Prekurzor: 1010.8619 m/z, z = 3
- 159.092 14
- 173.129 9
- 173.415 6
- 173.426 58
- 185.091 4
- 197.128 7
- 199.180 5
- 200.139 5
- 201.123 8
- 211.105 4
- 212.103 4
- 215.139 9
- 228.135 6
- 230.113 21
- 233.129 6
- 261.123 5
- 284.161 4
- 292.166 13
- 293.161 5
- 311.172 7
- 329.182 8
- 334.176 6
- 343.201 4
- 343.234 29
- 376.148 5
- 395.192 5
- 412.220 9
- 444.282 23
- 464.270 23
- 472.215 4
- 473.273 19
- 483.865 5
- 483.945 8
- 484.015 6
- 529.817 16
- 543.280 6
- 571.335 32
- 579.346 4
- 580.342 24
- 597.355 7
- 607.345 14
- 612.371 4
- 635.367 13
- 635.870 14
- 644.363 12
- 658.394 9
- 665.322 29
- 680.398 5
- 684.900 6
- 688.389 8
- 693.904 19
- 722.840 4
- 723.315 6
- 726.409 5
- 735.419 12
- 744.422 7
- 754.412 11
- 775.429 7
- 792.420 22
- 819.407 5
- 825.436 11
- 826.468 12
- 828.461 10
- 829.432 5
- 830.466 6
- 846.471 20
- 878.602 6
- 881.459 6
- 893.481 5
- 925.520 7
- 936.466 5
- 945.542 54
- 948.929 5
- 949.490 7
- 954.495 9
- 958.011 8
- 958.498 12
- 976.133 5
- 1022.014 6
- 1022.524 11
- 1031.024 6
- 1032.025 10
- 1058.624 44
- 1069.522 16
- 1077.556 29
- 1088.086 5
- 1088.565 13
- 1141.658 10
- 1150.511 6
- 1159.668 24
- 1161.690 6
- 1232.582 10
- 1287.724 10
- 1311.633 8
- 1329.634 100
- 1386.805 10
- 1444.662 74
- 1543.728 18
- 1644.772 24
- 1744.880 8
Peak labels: int(TV-CO) = 173.129; int(PV) = 197.128; int(QV-CO) = 200.139; int(TV) = 201.123; int(TQ-H2O) = 212.103; int(LT) = 215.139; int(QV) = 228.135; int(TQ) = 230.113; int(PY-CO) = 233.129; int(PY) = 261.123; int(PVS) = 284.161; int(YK) = 292.166; int(TQV-H2O) = 311.172; int(TQV) = 329.182; b(3) = 334.176; y(3) = 343.234; int(DPY) = 376.148; y(4) = 444.282; b(9)-H2O²⁺ = 464.270; b(9)²⁺ = 473.273; b(10)²⁺ = 529.817; b(11)-H2O²⁺ = 571.335; b(11)²⁺ = 580.342; y(5) = 607.345; b(12)-H2O²⁺ = 635.367; b(12)-H2O²⁺ iso1 = 635.870; b(12)²⁺ = 644.363; b(6) = 658.394; y(11)²⁺ = 665.322; b(13)-H2O²⁺ = 684.900; b(13)²⁺ = 693.904; y(12)²⁺ = 722.840; b(14)-H2O²⁺ = 735.419; b(14)²⁺ = 744.422; y(6) = 754.412; b(8)-H2O = 828.461; b(8) = 846.471; y(16)²⁺ = 936.466; b(9) = 945.542; y(8) = 954.495; b(10) = 1058.624; y(9) = 1069.522; b(11)-H2O = 1141.658; b(11) = 1159.668; y(10) = 1232.582; b(12) = 1287.724; y(11)-H2O = 1311.633; y(11) = 1329.634; b(13) = 1386.805; y(12) = 1444.662; y(13) = 1543.728; y(14) = 1644.772
Top candidate: GIYKPVSTVLTQVTVDPYDEAFYTPVK (firm, 99%)
Bond coverage: 18 of 26
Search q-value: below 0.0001

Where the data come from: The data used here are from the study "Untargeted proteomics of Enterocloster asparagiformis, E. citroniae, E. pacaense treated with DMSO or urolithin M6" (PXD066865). Recorded for this sample: material: cell lysate; treatment: vehicle (DMSO); time: 4 h. Proteolysis: trypsin. Mass spectrometer: Orbitrap Fusion.